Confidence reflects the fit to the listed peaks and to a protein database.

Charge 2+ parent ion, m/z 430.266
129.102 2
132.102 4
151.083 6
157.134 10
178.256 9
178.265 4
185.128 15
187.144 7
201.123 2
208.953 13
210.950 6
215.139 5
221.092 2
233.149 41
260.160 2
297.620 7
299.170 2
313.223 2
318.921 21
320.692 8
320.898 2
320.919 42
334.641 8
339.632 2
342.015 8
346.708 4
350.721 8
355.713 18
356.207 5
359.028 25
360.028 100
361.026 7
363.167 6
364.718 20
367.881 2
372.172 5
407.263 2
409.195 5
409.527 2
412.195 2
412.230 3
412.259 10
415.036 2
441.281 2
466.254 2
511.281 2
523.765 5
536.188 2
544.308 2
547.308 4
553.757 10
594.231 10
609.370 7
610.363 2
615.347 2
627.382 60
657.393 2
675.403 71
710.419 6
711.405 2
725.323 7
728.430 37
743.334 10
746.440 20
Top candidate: IAKQSVTI - 99%
PTMs: none | Molecular formula: C38H70N10O12 | Calculated mass: 858.5175 Da | Intensity explained: 46% | Source protein: S-phase kinase-associated protein 1 (SKP1, P63208) | Residues: 20-27 | Taxon: Homo sapiens | Measured neutral mass: 858.517 Da | Stretches of unproven order: S5-V6
What each peak is: 132.102 y1, 233.149 y2, 547.308 y5, 675.403 y6, 746.440 y7, 185.128 b2, 313.223 b3, 441.281 b4, 627.382 b6, 728.430 b7, 364.718 b7^2, 215.139 y2-18, 657.393 y6-18, 609.370 b6-18, 710.419 b7-18, 711.405 b7-17, 355.713 b7-18^2, 356.207 b7-17^2, 157.134 a2, 201.123 int. VT

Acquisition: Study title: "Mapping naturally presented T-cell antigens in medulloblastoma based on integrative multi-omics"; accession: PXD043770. Origin (species): Homo sapiens. Sample conditions: material: brain tumor tissue; clinical group: medulloblastoma; extract: HLA class I immunoprecipitation (W6/32). Protease treatment was omitted before the peptides were measured. The instrument in this experiment was Orbitrap Fusion Lumos; ions were fragmented by CID.